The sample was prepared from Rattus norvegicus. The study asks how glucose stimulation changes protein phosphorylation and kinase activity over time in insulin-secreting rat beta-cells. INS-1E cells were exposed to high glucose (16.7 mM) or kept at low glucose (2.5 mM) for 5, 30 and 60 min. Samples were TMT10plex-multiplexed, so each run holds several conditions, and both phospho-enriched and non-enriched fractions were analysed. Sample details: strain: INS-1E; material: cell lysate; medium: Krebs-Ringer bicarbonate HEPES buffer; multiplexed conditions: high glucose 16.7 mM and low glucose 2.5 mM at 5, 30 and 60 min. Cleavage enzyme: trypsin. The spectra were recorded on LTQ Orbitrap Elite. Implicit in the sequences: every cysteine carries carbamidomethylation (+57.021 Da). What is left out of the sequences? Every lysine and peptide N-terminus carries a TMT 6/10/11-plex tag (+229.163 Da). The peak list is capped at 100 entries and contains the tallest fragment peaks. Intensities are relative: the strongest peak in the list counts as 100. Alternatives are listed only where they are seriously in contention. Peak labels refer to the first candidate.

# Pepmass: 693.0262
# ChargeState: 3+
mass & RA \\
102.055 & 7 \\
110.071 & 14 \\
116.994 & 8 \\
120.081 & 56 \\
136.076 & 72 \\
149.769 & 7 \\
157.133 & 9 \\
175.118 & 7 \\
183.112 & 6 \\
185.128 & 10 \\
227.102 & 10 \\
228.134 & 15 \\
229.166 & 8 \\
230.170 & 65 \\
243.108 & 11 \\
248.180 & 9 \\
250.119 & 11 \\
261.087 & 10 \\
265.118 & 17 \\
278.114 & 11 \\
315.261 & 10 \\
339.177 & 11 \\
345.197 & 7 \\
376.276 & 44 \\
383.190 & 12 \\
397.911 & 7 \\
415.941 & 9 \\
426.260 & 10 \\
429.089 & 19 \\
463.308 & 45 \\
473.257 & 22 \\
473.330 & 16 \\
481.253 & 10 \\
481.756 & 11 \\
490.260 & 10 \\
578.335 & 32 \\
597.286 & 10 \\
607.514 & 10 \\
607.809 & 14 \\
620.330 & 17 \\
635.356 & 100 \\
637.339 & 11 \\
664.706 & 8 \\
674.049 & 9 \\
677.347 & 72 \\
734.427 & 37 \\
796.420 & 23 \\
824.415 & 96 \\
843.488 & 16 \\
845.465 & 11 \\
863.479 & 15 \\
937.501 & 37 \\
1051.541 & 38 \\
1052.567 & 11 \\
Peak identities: 376.276 (y1) | 463.308 (y2) | 578.335 (y3) | 635.356 (y4) | 734.427 (y5) | 345.197 (b1) | 473.257 (b2) | 620.330 (b3) | 677.347 (b4) | 824.415 (b5) | 937.501 (b6) | 1051.541 (b7) | 845.465 (y6-H2O) | 796.420 (a5) | 228.134 (int(IN)) | 250.119 (int(NY-CO)) | 278.114 (int(NY)) | 102.055 (imm(E)) | 120.081 (imm(F)) | 136.076 (imm(Y)) | 230.170 (whole tag)
Matches:
  DQFGFINYEVGDSK [99%]
Modifications: only the fixed ones
Calculated monoisotopic mass: 2076.0570 Da
Precursor mass error: -0.1 ppm
Matched intensity: 70%
Cleavages seen: 12 of 13
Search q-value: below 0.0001
Precursor neutral mass: 2076.057 Da